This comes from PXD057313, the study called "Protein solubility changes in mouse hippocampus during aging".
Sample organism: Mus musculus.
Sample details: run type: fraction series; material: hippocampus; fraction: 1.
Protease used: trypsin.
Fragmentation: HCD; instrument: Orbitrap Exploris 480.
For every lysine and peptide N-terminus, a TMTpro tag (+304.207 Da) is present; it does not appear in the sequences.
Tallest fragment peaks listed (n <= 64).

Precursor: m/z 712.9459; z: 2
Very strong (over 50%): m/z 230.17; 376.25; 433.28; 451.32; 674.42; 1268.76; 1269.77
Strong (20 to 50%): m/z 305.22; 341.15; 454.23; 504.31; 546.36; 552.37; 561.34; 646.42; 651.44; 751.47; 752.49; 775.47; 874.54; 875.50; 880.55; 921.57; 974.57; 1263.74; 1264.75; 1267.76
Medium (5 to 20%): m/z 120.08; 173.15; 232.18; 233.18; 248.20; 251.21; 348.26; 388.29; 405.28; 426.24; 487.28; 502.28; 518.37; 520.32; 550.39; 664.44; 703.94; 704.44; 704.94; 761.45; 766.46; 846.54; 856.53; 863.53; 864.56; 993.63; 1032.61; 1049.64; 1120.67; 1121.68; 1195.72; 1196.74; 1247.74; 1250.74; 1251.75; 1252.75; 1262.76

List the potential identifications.
AQGLSNVK, 99%

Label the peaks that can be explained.
ion	m/z
cleaved tag	305.22
a1	348.26
b1	376.25
y1	451.32
b2	504.31
y2	550.39
b3	561.34
y3-H2O	646.42
y3	664.44
b4	674.42
parent-H2O++	703.94
parent-H2O++ isotope	704.44
parent-H2O++ 2nd isotope	704.94
y4	751.47
b5	761.45
y5-H2O	846.54
y5	864.56
b6	875.50
y6	921.57
b7	974.57
y7-NH3	1032.61
y7	1049.64

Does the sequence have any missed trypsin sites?
None present.

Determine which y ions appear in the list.
y1, y2, y3, y4, y5, y6 and y7.

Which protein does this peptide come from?
Methyltransferase-like 26 (Mettl26, Q9DCS2), residues 73 to 80.

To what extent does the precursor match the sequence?
The calculated m/z equals 712.9395; accordingly, the error equals +9.0 ppm.